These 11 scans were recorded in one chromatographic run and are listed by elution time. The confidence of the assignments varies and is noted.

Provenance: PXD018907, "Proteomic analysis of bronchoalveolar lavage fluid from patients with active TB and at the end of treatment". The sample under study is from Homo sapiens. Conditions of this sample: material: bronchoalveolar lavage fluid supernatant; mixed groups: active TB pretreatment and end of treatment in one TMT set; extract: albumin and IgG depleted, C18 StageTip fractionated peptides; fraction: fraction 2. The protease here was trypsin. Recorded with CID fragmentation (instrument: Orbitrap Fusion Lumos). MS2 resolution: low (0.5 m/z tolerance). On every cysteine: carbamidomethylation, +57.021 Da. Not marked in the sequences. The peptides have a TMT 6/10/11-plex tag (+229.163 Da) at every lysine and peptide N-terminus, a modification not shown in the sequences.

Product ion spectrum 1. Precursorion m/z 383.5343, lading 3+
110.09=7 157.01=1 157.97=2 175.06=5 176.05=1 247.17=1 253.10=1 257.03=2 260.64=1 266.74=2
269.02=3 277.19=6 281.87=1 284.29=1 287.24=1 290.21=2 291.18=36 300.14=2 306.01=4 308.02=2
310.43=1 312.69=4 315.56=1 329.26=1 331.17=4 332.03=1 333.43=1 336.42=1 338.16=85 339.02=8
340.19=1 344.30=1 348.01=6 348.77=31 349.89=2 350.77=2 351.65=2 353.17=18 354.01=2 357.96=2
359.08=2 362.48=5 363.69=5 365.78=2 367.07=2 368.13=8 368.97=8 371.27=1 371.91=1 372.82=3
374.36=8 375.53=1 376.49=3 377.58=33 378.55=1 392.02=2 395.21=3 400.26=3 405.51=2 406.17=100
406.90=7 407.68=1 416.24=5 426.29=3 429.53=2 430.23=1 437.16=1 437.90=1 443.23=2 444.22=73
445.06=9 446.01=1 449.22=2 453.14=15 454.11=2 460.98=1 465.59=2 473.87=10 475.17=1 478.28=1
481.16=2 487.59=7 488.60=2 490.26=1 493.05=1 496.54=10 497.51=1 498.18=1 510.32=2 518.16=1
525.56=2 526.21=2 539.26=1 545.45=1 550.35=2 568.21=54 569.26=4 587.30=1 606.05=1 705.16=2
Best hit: TIHN(deam)DYR
Probability: 98%
Other contenders: none found
Source protein: Carbonic anhydrase 6 (CA6, P23280)
Annotation:
* 175.06 = y1
* 338.16 = y2
* 453.14 = y3
* 568.21 = y4
* 353.17 = y5++
* 331.17 = b1
* 444.22 = b2
* 291.18 = b3++
* 348.77 = b4++
* 406.17 = b5++
* 426.29 = b2-H2O
* 416.24 = a2
* 377.58 = precursor-H2O+++
* 110.09 = H immonium
* 445.06 = b2 13C
* 454.11 = y3 13C
* 569.26 = y4 13C

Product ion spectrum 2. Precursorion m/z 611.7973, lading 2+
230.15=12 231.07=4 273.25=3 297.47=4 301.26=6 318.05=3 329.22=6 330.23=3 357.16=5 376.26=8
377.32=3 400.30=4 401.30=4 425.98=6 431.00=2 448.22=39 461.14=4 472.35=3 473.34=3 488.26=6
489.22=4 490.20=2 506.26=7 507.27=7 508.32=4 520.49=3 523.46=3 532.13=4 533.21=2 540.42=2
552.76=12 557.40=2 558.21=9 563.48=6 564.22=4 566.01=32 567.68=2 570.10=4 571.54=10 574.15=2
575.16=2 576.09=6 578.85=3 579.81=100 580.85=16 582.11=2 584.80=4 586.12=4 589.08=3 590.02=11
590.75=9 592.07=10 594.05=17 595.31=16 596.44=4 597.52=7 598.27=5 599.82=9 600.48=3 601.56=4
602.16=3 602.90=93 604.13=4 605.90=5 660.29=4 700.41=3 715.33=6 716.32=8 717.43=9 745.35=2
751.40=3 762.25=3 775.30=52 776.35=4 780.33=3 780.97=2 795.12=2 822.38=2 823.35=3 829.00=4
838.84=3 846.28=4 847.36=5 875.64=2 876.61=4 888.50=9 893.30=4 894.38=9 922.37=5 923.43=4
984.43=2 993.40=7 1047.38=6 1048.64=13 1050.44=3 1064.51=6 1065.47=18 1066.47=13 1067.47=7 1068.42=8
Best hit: ACAQDLCR
Probability: 99%
Other contenders: none found
Source protein: Mucin-5B (MUC5B, Q9HC84)
Annotation:
* 448.22 = y3
* 922.37 = y7
* 301.26 = b1
* 660.29 = b4
* 775.30 = b5
* 888.50 = b6
* 1048.64 = b7
* 745.35 = y6-NH3
* 602.90 = precursor-H2O++
* 776.35 = b5 13C

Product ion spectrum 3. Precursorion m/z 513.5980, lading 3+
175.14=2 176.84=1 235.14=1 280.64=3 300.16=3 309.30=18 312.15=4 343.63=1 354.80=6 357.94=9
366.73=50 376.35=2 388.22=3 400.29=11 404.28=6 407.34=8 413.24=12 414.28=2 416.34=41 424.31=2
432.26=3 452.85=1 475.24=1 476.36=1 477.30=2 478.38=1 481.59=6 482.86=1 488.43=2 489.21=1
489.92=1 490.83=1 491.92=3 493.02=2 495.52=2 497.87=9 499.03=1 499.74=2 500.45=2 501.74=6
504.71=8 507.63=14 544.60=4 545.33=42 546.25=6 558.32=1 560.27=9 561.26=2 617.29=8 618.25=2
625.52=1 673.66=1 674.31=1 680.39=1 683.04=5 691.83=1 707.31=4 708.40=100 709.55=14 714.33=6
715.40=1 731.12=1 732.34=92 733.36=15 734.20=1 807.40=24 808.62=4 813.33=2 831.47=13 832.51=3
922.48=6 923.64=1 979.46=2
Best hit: DSLYVN(deam)GFTHR
Probability: 99%
Other contenders: none found
Source protein: Mucin-16 (MUC16, Q8WXI7)
Annotation:
* 175.14 = y1
* 312.15 = y2
* 413.24 = y3
* 560.27 = y4
* 280.64 = y4++
* 617.29 = y5
* 309.30 = y5++
* 732.34 = y6
* 366.73 = y6++
* 831.47 = y7
* 416.34 = y7++
* 497.87 = y8++
* 432.26 = b2
* 545.33 = b3
* 708.40 = b4
* 807.40 = b5
* 922.48 = b6
* 979.46 = b7
* 683.04 = b10++
* 300.16 = y5-H2O++
* 714.33 = y6-H2O
* 357.94 = y6-H2O++
* 407.34 = y7-H2O++
* 507.63 = precursor-H2O+++
* 546.25 = b3 13C
* 561.26 = y4 13C
* 618.25 = y5 13C
* 709.55 = b4 13C
* 715.40 = y6-H2O 13C
* 733.36 = y6 13C
* 832.51 = y7 13C
* 923.64 = b6 13C

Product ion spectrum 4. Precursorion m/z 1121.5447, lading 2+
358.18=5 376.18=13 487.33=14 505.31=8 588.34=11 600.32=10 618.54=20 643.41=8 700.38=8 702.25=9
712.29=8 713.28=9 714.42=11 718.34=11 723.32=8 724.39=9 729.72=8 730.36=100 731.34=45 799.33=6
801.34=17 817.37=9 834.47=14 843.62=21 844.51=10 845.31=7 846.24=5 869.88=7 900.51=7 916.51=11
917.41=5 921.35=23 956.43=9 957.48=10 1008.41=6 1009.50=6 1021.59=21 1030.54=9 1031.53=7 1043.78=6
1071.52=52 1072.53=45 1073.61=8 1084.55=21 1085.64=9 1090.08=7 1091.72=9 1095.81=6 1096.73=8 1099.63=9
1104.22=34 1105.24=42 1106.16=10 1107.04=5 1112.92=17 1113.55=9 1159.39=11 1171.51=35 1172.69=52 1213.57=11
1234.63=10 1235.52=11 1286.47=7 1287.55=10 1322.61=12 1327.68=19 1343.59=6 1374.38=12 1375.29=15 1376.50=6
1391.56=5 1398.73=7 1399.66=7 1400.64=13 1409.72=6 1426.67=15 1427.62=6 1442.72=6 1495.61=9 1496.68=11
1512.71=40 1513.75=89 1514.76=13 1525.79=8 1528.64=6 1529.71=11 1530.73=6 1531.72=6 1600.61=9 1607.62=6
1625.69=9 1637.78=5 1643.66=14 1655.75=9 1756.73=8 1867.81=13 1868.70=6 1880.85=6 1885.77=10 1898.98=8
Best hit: QELNELDYYDSPSVNAR
Probability: 99%
Other contenders: none found
Source protein: Alpha-actinin-1 (ACTN1, P12814)
Annotation:
* 643.41 = y6
* 730.36 = y7
* 1008.41 = y9
* 1171.51 = y10
* 1286.47 = y11
* 700.38 = y12++
* 1528.64 = y13
* 358.18 = b1
* 487.33 = b2
* 600.32 = b3
* 714.42 = b4
* 956.43 = b6
* 1071.52 = b7
* 1234.63 = b8
* 1512.71 = b10
* 712.29 = y7-H2O
* 713.28 = y7-NH3
* 1625.69 = y14-NH3
* 1867.81 = y16-NH3
* 1495.61 = b10-NH3
* 731.34 = y7 13C
* 1072.53 = b7 13C
* 1496.68 = b10-NH3 13C
* 1868.70 = y16-NH3 13C

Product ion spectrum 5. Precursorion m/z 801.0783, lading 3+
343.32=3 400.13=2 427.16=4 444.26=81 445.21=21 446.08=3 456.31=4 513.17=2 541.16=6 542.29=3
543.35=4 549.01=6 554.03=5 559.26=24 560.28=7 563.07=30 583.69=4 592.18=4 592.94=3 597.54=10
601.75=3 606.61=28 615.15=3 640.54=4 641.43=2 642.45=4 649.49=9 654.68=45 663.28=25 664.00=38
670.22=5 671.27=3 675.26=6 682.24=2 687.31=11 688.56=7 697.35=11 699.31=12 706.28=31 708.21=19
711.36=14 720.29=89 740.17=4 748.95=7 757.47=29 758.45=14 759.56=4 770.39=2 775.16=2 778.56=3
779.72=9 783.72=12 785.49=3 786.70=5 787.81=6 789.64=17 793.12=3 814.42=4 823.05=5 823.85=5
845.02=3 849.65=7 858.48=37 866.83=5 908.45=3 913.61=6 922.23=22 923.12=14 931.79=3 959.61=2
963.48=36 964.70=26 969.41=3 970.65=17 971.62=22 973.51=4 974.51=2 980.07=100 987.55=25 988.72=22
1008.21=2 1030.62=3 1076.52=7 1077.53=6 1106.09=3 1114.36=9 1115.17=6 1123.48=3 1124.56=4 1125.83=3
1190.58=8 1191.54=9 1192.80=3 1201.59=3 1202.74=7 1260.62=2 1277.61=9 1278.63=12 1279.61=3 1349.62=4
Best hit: LISVDTEHSNIYLQN(deam)GPDR
Probability: 98%
Other contenders: none found
Source protein: Ceruloplasmin (CP, P00450)
Annotation:
* 444.26 = y4
* 559.26 = y5
* 687.31 = y6
* 963.48 = y8
* 1076.52 = y9
* 1190.58 = y10
* 1277.61 = y11
* 708.21 = y12++
* 823.05 = y14++
* 973.51 = y17++
* 649.49 = y17+++
* 343.32 = b1
* 456.31 = b2
* 543.35 = b3
* 642.45 = b4
* 757.47 = b5
* 858.48 = b6
* 987.55 = b7
* 1124.56 = b8
* 563.07 = b8++
* 606.61 = b9++
* 663.28 = b10++
* 720.29 = b11++
* 922.23 = b14++
* 1114.36 = b18++
* 427.16 = y4-NH3
* 597.54 = b9-H2O++
* 970.65 = b15-H2O++
* 699.31 = y12-NH3++ or y12-H2O++
* 711.36 = b11-NH3++ or b11-H2O++
* 445.21 = y4 13C
* 560.28 = y5 13C
* 758.45 = b5 13C

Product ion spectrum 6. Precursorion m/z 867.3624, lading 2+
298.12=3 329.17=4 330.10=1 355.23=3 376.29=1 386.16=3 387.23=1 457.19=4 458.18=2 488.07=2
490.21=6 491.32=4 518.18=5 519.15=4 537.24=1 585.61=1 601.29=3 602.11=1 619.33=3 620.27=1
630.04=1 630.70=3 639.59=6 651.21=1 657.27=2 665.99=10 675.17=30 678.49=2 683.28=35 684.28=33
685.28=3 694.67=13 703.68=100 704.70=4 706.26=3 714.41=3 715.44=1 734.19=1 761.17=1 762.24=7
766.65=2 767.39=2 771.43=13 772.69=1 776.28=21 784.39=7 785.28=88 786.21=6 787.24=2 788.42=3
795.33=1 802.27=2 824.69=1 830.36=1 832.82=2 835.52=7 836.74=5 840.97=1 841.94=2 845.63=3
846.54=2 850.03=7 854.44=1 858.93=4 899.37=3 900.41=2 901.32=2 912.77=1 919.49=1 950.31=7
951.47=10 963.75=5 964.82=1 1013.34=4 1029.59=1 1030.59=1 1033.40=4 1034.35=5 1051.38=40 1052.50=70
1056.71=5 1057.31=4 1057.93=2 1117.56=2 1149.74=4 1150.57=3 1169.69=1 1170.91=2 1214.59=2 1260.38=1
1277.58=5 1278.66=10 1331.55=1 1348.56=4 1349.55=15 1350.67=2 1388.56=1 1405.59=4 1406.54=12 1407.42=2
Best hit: SDNCEDTPEAGYF
Probability: 99%
Other contenders: none found
Source protein: Serotransferrin (TF, P02787)
Annotation:
* 329.17 = y2
* 386.16 = y3
* 457.19 = y4
* 683.28 = y6
* 784.39 = y7
* 899.37 = y8
* 706.26 = b4
* 835.52 = b5
* 950.31 = b6
* 1051.38 = b7
* 1277.58 = b9
* 1348.56 = b10
* 1405.59 = b11
* 1033.40 = b7-H2O
* 1034.35 = b7-NH3
* 518.18 = a3
* 900.41 = y8 13C

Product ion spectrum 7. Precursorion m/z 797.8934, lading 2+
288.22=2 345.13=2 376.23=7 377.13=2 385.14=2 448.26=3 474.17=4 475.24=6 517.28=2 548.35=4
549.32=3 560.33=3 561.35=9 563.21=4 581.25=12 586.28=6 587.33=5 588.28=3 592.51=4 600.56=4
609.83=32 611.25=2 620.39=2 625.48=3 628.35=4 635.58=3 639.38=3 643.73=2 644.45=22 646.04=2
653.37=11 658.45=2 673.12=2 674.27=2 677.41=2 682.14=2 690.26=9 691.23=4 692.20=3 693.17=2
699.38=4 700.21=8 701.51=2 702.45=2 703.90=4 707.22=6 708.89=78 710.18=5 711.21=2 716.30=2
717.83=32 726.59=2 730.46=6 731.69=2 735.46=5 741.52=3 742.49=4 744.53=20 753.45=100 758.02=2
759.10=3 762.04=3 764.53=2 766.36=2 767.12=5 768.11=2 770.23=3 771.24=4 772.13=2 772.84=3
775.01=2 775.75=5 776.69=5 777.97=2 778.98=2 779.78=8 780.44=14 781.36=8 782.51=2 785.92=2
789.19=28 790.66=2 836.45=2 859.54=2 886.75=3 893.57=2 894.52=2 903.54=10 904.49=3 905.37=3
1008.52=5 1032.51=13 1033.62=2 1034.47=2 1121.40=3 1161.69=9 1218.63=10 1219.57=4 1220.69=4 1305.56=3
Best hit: AFLEVNEEGSEAA
Probability: 90%
Other contenders: none found
Annotation:
* 563.21 = y6
* 448.26 = b2
* 561.35 = b3
* 690.26 = b4
* 903.54 = b6
* 1032.51 = b7
* 1161.69 = b8
* 1218.63 = b9
* 1305.56 = b10
* 691.23 = b4 13C
* 904.49 = b6 13C
* 1033.62 = b7 13C
* 1219.57 = b9 13C

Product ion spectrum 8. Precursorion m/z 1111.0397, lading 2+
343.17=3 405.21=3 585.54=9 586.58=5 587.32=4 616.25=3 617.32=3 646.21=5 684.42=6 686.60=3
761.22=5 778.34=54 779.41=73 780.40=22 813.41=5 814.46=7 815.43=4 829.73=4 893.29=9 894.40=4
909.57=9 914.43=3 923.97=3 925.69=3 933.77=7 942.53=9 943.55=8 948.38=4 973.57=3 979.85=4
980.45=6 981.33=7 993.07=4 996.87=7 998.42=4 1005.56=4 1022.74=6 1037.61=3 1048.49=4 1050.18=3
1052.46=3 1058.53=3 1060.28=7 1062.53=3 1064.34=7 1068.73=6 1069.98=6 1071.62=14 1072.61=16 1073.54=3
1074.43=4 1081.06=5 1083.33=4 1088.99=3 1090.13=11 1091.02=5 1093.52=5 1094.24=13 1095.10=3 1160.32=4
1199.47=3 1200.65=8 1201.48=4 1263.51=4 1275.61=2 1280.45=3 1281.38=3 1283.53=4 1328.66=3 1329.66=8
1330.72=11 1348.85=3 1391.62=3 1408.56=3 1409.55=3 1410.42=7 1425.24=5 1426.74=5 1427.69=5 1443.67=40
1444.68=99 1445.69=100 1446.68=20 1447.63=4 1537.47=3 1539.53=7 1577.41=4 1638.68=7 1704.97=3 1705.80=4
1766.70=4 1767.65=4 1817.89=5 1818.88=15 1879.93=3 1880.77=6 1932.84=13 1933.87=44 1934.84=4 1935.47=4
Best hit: not identified

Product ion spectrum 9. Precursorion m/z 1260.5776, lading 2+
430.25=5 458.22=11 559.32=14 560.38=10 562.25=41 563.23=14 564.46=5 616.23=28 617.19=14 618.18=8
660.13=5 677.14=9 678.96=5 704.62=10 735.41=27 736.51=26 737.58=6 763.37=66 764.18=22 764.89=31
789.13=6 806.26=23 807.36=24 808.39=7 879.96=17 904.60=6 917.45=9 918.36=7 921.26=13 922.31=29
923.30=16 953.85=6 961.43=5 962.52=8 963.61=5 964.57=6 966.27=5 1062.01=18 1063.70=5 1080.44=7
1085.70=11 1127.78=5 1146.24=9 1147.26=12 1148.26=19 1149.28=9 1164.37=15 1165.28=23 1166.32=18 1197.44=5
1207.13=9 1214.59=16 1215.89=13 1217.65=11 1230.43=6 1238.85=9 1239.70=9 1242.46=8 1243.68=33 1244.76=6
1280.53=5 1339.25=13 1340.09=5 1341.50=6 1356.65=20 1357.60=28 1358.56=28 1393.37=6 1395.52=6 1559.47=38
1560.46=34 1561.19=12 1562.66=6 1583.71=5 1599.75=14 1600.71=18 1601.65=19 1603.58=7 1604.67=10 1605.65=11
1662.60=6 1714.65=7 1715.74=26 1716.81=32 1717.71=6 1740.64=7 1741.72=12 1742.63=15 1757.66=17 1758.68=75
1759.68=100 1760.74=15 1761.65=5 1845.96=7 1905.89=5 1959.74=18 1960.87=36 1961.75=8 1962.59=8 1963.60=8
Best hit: DLTGFPGPLNDQDN(deam)EDCINR
Probability: 95%
Other contenders: none found
Source protein: Alpha-2-macroglobulin (A2M, P01023)
Annotation:
* 562.25 = y4
* 677.14 = y5
* 806.26 = y6
* 921.26 = y7
* 1164.37 = y9
* 1393.37 = y11
* 1603.58 = y13
* 1757.66 = y15
* 1961.75 = y17
* 458.22 = b2
* 559.32 = b3
* 616.23 = b4
* 763.37 = b5
* 917.45 = b7
* 1127.78 = b9
* 1356.65 = b11
* 1599.75 = b13
* 1714.65 = b14
* 1740.64 = y15-NH3
* 430.25 = a2
* 735.41 = a5
* 563.23 = y4 13C
* 617.19 = b4 13C
* 764.18 = b5 13C
* 1962.59 = y17 13C

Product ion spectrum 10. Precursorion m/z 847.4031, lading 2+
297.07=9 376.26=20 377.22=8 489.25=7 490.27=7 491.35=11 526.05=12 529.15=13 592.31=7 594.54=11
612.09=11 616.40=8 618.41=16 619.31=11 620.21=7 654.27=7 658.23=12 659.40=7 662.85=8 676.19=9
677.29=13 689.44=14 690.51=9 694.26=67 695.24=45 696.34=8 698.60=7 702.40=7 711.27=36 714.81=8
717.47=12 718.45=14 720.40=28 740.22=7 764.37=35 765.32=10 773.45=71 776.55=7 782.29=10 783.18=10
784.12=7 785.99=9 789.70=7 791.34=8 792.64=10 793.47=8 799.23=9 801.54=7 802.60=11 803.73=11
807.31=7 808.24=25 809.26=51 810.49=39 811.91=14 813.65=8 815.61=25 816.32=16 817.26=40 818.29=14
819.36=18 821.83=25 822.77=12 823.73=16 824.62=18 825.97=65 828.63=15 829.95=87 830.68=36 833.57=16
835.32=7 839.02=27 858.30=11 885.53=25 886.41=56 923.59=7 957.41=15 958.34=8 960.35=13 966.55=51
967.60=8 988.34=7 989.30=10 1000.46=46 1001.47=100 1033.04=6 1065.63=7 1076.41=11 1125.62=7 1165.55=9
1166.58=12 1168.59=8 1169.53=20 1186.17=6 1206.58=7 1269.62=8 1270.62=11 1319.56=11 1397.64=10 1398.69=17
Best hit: DALENIDPATQMM(ox)
Probability: 50%
Other contenders: none found
Annotation:
* 297.07 = y2
* 526.05 = y4
* 694.26 = y6
* 809.26 = y7
* 1165.55 = y10
* 529.15 = b3
* 658.23 = b4
* 885.53 = b6
* 1000.46 = b7
* 1168.59 = b9
* 1269.62 = b10
* 1397.64 = b11
* 677.29 = y6-NH3
* 791.34 = y7-H2O

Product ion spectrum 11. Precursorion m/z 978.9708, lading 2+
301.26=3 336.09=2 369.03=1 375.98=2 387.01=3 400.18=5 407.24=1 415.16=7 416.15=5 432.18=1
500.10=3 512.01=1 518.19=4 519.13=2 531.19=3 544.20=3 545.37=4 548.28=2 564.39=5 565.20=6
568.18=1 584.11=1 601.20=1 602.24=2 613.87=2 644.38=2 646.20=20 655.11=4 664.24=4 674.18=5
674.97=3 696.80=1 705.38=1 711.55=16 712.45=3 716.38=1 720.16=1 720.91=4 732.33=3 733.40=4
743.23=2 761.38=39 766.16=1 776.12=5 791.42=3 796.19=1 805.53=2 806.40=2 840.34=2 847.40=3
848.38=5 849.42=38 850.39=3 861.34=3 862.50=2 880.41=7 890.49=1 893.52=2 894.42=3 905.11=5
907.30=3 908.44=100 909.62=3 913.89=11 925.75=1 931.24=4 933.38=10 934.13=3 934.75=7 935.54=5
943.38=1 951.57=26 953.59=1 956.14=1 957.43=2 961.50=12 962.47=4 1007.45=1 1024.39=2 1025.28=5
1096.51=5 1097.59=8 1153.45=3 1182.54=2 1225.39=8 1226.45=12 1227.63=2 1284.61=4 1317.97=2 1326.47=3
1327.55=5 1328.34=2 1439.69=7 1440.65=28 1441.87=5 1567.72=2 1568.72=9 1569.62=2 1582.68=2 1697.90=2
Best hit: SDLEMQYETLQEEL
Probability: 90%
Other contenders: none found
Source protein: Keratin, type I cytoskeletal 9 (KRT9, P35527)
Annotation:
* 518.19 = y4
* 732.33 = y6
* 861.34 = y7
* 545.37 = b3
* 674.18 = b4
* 805.53 = b5
* 933.38 = b6
* 1096.51 = b7
* 1225.39 = b8
* 1326.47 = b9
* 1439.69 = b10
* 500.10 = y4-H2O
* 646.20 = a4
* 519.13 = y4 13C
* 862.50 = y7 13C